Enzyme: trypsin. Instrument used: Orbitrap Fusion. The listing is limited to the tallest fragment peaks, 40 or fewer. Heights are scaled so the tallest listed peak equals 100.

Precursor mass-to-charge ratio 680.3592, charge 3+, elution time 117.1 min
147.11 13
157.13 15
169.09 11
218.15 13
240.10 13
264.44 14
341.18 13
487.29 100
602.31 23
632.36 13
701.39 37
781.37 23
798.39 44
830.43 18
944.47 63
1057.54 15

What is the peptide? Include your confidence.
QQLEELGLALNEVDPTAAK, probability 99%

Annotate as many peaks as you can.
y5 487.29
y9 944.47
b7 798.39
y7 701.39
y6 602.31
b7-17 781.37
y8 830.43
y10 1057.54
b2-17 240.10
y1 147.11
PTAA internal 341.18
y2 218.15

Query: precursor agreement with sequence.
Compared with the calculated m/z (680.3600), the error amounts to -1.2 ppm.

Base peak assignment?
The peak at m/z 487.29 is y5: the last 5 residues (PTAAK), charge 1+.